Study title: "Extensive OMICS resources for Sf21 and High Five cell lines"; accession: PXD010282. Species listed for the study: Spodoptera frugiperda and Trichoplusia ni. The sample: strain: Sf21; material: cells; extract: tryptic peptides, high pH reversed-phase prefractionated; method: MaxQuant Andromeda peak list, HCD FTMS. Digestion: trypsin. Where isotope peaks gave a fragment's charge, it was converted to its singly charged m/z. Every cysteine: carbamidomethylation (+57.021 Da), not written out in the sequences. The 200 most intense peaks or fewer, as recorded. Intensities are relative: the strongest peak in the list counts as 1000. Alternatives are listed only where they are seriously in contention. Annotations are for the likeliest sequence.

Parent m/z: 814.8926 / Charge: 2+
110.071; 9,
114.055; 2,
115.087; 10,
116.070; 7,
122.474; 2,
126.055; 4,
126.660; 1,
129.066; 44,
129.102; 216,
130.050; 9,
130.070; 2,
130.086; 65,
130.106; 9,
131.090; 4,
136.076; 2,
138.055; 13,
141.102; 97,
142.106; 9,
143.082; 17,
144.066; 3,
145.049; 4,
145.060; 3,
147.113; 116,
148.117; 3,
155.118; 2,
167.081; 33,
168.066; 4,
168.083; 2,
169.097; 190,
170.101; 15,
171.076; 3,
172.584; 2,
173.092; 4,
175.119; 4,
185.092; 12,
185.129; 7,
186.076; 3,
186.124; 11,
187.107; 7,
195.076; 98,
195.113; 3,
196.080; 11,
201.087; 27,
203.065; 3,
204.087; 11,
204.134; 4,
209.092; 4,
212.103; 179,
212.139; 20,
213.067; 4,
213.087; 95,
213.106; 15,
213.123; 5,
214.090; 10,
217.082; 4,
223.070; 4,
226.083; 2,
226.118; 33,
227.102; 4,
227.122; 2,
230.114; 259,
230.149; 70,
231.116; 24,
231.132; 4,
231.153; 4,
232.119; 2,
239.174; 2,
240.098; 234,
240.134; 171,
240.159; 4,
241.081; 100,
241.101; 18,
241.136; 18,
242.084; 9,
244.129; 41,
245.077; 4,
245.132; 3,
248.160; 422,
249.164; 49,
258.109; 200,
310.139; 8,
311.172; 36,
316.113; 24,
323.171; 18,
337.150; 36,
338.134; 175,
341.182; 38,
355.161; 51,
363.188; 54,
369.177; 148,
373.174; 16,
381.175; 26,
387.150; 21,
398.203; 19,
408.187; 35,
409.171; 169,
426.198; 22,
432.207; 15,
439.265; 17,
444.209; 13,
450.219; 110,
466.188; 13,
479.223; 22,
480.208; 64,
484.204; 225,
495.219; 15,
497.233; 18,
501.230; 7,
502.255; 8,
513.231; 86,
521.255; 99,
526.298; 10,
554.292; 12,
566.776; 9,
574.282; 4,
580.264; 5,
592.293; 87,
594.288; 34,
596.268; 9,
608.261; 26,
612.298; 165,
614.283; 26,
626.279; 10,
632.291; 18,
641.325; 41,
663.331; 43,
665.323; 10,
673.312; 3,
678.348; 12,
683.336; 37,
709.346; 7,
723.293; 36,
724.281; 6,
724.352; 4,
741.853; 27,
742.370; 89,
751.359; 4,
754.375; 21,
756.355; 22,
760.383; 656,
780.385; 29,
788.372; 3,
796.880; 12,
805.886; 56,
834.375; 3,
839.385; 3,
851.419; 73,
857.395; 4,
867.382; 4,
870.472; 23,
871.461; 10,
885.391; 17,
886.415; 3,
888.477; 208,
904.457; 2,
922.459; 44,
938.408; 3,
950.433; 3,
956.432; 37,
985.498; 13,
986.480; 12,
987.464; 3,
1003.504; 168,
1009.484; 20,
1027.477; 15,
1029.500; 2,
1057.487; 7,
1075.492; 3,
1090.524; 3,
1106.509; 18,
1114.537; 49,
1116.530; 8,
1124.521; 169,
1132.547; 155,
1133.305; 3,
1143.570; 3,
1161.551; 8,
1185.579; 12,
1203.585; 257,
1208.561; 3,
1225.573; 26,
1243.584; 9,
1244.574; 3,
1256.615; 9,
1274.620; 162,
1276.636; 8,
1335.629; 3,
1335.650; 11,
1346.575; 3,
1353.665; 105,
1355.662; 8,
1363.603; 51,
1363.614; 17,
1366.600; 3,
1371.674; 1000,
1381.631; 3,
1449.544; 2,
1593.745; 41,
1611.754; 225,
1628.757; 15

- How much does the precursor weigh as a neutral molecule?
  Subtract 1.00728 from the m/z and multiply the result by 2: 1627.771 Da.

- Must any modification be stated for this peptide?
  No, there is none to report.

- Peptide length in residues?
  16 amino acid residues.

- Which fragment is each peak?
  147.113 y1, 248.160 y2, 363.188 y3, 450.219 y4, 521.255 y5, 592.293 y6, 663.331 y7, 760.383 y8, 888.477 y9, 1003.504 y10, 502.255 y10²⁺, 1132.547 y11, 566.776 y11²⁺, 1203.585 y12, 1274.620 y13, 1371.674 y14, 258.109 b2, 355.161 b3, 426.198 b4, 497.233 b5, 626.279 b6, 1381.631 b14, 129.102 y1-H2O, 130.086 y1-NH3, 230.149 y2-H2O, 231.132 y2-NH3, 432.207 y4-H2O, 574.282 y6-H2O, 742.370 y8-H2O, 870.472 y9-H2O, 985.498 y10-H2O, 986.480 y10-NH3, 1114.537 y11-H2O, 1185.579 y12-H2O, 1256.615 y13-H2O, 1353.665 y14-H2O, 741.853 y15-H2O²⁺, 240.098 b2-H2O, 241.081 b2-NH3, 337.150 b3-H2O, 338.134 b3-NH3, 408.187 b4-H2O, 409.171 b4-NH3, 479.223 b5-H2O, 480.208 b5-NH3, 608.261 b6-H2O, 723.293 b7-H2O, 724.281 b7-NH3, 1090.524 b11-H2O, 1161.551 b12-H2O, 1363.614 b14-H2O, 230.114 a2, 398.203 a4, 805.886 parent-H2O²⁺, 115.087 internal AA-CO, 141.102 internal PA-CO, 143.082 internal AA, 169.097 internal PA, 173.092 internal AE-CO, 201.087 internal AE, 203.065 internal SD, 209.092 internal EP-H2O, 217.082 internal DT, 227.102 internal EP, 240.134 internal PAA, 244.129 internal DK, 245.077 internal ED, 311.172 internal PAAA, 316.113 internal AED, 341.182 internal DKP, 369.177 internal EPAA, 373.174 internal EDK, 387.150 internal AAED, 444.209 internal AEDK, 484.204 internal PAAED, 513.231 internal PAAASD, 612.298 internal PAAEDK, 131.090 y1-NH3 M+1, 142.106 internal PA-CO M+1, 148.117 y1 M+1, 170.101 internal PA M+1, 231.116 a2 M+1, 231.153 y2-H2O M+1, 232.119 a2 M+2, 242.084 b2-NH3 M+1, 245.132 internal DK M+1, 249.164 y2 M+1

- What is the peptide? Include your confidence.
  QEPAAEDKPAAASDTK
Assignment confidence: 99%
Competing matches: none

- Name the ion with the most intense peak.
  That's y14 at m/z 1371.674, in other words the last 14 residues (PAAEDKPAAASDTK), charge 1+.

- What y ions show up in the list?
  y1, y2, y3, y4, y5, y6, y7, y8, y9, y10, y11, y12, y13 and y14.

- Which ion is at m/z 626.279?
  Assignment for m/z 626.279: b6, i.e. the first 6 residues (QEPAAE), charge 1+.